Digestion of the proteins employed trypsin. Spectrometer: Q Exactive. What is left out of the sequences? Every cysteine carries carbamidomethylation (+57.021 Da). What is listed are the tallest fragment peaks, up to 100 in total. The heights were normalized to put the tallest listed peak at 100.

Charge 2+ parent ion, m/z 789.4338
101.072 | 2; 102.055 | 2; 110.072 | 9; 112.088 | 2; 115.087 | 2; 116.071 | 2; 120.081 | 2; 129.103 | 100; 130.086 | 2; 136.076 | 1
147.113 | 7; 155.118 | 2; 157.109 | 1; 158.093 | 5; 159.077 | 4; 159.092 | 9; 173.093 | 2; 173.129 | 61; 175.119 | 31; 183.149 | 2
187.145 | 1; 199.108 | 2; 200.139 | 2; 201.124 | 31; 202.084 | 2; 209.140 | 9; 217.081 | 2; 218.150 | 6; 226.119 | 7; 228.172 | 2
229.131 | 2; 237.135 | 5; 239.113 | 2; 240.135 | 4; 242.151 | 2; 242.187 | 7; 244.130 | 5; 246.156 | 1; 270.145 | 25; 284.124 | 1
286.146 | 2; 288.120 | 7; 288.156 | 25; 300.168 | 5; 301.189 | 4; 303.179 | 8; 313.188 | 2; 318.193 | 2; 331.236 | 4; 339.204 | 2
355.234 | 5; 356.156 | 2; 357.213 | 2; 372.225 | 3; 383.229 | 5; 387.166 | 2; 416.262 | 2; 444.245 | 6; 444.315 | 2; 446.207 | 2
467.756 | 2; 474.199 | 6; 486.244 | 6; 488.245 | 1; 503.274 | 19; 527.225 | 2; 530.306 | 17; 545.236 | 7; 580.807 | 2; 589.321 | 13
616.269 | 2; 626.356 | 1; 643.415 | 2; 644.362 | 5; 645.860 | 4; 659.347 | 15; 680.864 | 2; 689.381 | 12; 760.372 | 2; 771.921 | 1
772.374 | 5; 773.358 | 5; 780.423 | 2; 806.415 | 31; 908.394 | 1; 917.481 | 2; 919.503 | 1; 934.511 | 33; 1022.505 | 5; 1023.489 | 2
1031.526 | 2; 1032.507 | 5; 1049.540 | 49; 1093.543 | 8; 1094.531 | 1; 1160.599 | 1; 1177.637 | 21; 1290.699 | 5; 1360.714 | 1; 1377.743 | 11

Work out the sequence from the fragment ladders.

With a charge of 2+, the precursor at m/z 789.4338 amounts to 1576.853 Da as a neutral molecule.

Series: y; read from: C-terminus; start: water plus a proton (19.018):
y1 175.119: +156.101 = R
y2 246.156: +71.037 = A
y3 303.179: +57.023 = G
y4 416.262: +113.083 = L/I
y5 530.306: +114.044 = N
y6 659.347: +129.041 = E
y7 806.415: +147.068 = F
y8 934.511: +128.096 = K
y9 1049.540: +115.029 = D
y10 1177.637: +128.097 = K
y12 1377.743: +200.106 = a gap that could be L/I + S, or T + V
Spacing between the final y ion and MH+: 200.12 = a gap that could be L/I + S, or T + V

The b series goes from the N-terminus, and its starting value is a proton (1.007):
b2 201.124: +200.117 = a gap that could be L/I + S, or T + V
b3 288.156: +87.032 = S
b? 644.362: +356.206 = an unresolved gap

Joining the ladders at b 288.156 and y 1177.637: 113.07 = L/I

Putting the steps together: [200.117]SLKDKFENLGAR. This is not a full sequence. I and L are not distinguished.

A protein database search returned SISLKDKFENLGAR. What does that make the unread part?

- SI: calculated 200.116, observed 200.117
Peptide mass: 1576.857 Da (calculated).

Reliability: near certain
Explained peaks: {"y1": 175.119, "y2": 246.156, "y3": 303.179, "y4": 416.262, "y5": 530.306, "y6": 659.347, "y7": 806.415, "y8": 934.511, "y8++": 467.756, "y9": 1049.540, "y10": 1177.637, "y10++": 589.321, "y11++": 645.860, "y12": 1377.743, "y12++": 689.381, "b2": 201.124, "b3": 288.156, "b6": 644.362, "y1-H2O": 157.109, "y1-NH3": 158.093, "y2-NH3": 229.131, "y8-NH3": 917.481, "y9-NH3": 1032.507, "y10-NH3": 1160.599, "y10-NH3++": 580.807, "y12-NH3": 1360.714, "y12-NH3++": 680.864, "b3-H2O": 270.145, "b4-H2O": 383.229, "b6-H2O": 626.356, "a2": 173.129, "precursor-H2O++": 780.423, "int. LGA": 242.151, "int. LK": 242.187, "int. KD": 244.130, "int. LKD": 357.213, "int. KDK": 372.225, "int. SLKD": 444.245, "imm E": 102.055, "imm R-NH3": 112.088, "imm F": 120.081}